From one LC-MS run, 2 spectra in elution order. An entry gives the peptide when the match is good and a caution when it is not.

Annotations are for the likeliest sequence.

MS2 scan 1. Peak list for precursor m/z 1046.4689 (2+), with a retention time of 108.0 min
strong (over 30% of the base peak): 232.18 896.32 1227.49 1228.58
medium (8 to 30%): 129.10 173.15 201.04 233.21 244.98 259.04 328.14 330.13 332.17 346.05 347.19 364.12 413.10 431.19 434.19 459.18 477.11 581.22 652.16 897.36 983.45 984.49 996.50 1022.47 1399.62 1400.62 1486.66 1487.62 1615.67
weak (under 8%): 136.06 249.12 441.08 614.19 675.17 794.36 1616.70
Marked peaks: 232.18 = y2 | 249.12 = a2 | 259.04 = b2-H2O | 330.13 = y3-NH3 | 346.05 = b3-H2O | 347.19 = y3 | 364.12 = b3 | 434.19 = y4 | 459.18 = b4-H2O | 477.11 = b4 | 581.22 = y5 | 614.19 = y11^2 | 652.16 = y6 | 675.17 = b6-H2O | 896.32 = y8 | 897.36 = y8 13C | 983.45 = y9 | 984.49 = y9 13C | 1227.49 = y11 | 1228.58 = y11 13C | 1399.62 = y13 | 1400.62 = y13 13C | 1486.66 = y14 | 1487.62 = y14 13C | 1615.67 = y15 | 1616.70 = y15 13C
Rank 1: EFSIESGDPFSPFAFSN(+0.98)GR
Assignment confidence: 0.90
PTMs: deamidation on N17; Species: Xenopus laevis; Observed mass: 2090.923 Da

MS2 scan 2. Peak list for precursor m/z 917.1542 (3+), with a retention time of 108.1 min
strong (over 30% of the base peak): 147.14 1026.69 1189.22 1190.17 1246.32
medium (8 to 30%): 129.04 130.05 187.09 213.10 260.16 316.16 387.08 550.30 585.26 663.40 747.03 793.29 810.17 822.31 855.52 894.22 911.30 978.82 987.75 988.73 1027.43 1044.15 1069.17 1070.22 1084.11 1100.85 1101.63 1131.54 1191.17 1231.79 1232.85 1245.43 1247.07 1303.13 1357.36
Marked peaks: none
Rank 1: unidentified
Observed mass: 2748.441 Da

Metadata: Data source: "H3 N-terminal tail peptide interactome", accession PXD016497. Species of origin: Xenopus laevis. Sample conditions: material: egg extract; extract: biotinylated H3.3 N-terminal tail peptide pull-down, streptavidin beads. The digestion used trypsin. The spectra come from Orbitrap Fusion, and fragmentation was by HCD. The fragment scans are low resolution (about ±0.5 m/z).